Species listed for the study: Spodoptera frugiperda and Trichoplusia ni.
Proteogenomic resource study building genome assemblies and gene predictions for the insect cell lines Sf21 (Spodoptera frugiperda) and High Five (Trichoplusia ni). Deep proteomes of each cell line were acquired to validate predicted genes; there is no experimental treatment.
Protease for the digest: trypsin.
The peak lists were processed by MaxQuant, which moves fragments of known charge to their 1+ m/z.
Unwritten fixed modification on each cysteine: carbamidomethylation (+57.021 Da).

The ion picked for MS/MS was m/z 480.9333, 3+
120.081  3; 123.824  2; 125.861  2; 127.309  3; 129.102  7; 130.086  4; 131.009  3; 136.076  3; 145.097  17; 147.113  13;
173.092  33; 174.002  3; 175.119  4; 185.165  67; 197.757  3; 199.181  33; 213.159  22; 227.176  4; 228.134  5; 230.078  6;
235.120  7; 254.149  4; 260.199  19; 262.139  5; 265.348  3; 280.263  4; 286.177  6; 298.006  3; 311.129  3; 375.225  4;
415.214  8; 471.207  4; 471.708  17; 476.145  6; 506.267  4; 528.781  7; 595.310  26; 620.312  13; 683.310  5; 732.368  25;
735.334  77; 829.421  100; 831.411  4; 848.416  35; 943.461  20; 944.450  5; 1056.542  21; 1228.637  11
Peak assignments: y1-H2O at 129.102; y1-NH3 at 130.086; Y immonium at 136.076; internal TA-CO at 145.097; y1 at 147.113; internal TA at 173.092; a2 at 185.165; b2 at 213.159; internal LN at 228.134; internal PH at 235.120; y2 at 262.139; internal TAL at 286.177; y7^2 at 415.214; y9^2 at 528.781; y5 at 595.310; internal PHIGYD at 683.310; y6 at 732.368; y7 at 829.421; y8 at 943.461; y9 at 1056.542; y11 at 1228.637
Ranked matches:
  LVTALNPHIGYDK - very high
Precursor mass error: +0.6 ppm | Explained intensity: 60% | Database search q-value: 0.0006 | Cleavage: one end was not made by the enzyme